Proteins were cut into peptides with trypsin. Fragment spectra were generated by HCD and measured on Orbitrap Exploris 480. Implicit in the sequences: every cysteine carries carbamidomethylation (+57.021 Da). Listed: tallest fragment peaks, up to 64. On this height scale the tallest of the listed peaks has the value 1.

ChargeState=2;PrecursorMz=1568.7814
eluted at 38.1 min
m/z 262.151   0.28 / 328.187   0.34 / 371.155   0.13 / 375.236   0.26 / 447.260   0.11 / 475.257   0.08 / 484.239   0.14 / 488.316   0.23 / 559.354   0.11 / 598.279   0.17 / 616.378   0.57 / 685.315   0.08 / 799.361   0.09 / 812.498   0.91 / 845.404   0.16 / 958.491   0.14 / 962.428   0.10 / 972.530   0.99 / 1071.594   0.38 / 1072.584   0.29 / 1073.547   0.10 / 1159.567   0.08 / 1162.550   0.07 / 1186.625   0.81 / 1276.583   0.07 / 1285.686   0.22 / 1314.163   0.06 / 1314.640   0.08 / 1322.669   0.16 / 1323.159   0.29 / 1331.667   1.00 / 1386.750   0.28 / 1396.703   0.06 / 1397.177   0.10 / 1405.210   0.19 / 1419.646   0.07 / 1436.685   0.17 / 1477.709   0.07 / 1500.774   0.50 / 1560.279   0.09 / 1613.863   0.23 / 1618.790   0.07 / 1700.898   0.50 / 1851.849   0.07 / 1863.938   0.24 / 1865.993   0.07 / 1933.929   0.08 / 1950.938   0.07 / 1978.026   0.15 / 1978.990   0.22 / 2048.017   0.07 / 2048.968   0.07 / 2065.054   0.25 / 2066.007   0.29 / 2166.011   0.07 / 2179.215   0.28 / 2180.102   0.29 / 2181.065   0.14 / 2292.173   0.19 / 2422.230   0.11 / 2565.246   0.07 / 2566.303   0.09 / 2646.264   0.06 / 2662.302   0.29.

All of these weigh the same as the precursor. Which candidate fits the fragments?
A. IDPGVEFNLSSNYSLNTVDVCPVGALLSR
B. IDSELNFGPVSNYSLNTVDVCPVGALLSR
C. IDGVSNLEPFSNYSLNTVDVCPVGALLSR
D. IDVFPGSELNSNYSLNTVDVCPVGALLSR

D, which is IDVFPGSELNSNYSLNTVDVCPVGALLSR. Series b and y, matched ions: 22 for A, 22 for B, 22 for C and 31 for D.

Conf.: very high
Peaks accounted for: {"y2": 262.151, "b3": 328.187, "internal PGSE": 371.155, "y3": 375.236, "a4": 447.260, "b4": 475.257, "internal PGSEL": 484.239, "y4": 488.316, "y5": 559.354, "internal PGSELN": 598.279, "y6": 616.378, "y8": 812.498, "b8": 845.404, "b9": 958.491, "y9": 972.530, "y10": 1071.594, "b11": 1159.567, "y11": 1186.625, "y12": 1285.686, "y25-H2O^2+": 1322.669, "y25-NH3^2+": 1323.159, "y25^2+": 1331.667, "y13": 1386.750, "y26-NH3^2+": 1396.703, "y26^2+": 1405.210, "b13-NH3": 1419.646, "b13": 1436.685, "y14": 1500.774, "precursor-NH3^2+": 1560.279, "y15": 1613.863, "b15-H2O": 1618.790, "y16": 1700.898, "b17": 1851.849, "y17": 1863.938, "b18-NH3": 1933.929, "b18": 1950.938, "y18": 1978.026, "y19-NH3": 2048.017, "b19-NH3": 2048.968, "y19": 2065.054, "b19": 2066.007, "y21": 2292.173, "y24": 2565.246, "y25": 2662.302}